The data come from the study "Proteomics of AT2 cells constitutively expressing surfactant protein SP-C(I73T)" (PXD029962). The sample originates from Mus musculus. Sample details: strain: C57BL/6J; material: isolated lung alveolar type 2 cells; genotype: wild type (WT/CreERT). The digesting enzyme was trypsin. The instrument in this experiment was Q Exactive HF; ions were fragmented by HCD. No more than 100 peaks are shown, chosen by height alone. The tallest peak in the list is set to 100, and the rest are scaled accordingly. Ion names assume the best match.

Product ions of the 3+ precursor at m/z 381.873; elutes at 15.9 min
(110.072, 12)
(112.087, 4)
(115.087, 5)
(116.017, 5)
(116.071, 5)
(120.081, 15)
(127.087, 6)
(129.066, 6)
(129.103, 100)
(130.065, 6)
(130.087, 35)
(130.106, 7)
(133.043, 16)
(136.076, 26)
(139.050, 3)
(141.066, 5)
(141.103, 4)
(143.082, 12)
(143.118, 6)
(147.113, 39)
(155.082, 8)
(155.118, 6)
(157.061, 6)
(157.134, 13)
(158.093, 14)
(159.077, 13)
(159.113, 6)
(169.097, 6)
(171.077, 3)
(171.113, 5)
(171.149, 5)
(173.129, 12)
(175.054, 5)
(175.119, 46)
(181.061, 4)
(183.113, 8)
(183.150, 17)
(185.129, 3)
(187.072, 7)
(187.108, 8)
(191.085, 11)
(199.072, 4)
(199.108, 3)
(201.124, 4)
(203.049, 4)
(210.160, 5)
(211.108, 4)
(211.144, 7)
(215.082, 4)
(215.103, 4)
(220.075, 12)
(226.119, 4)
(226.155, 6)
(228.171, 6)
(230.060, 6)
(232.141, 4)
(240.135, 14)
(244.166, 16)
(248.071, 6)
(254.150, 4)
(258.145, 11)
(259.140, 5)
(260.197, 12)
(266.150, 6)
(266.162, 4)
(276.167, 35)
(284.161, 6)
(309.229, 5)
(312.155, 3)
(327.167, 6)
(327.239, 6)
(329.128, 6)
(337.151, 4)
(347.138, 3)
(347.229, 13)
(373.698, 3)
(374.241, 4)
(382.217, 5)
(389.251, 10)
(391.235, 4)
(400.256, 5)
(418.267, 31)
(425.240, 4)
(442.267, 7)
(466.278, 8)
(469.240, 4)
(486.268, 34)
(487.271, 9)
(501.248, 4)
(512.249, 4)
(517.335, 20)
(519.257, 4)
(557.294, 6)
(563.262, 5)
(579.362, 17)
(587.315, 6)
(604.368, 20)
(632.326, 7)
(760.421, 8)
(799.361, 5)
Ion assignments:
m/z 175.119: y1 +R
m/z 276.167: y2 +T
m/z 389.251: y3 +I
m/z 486.268: y4 +N[Ammonia-loss]
m/z 587.315: y5 +T
m/z 228.171: b2 +KV
m/z 327.239: b3 +V
m/z 442.267: b4 +D
m/z 557.294: b5 +D
m/z 158.093: y1-NH3
m/z 259.140: y2-NH3
m/z 469.240: y4-NH3
m/z 799.361: y7-H2O
m/z 210.160: b2-H2O
m/z 211.144: b2-NH3
m/z 309.229: b3-H2O
m/z 155.118: b3-H2O++
m/z 425.240: b4-NH3
m/z 312.155: internal TN[Ammonia-loss]I
m/z 112.087: R-NH3 immonium
m/z 487.271: y4 isotope
Assignment: KVVDDTN[Ammonia-loss]ITR (confidence 75%)
Measured neutral mass: 1142.597 Da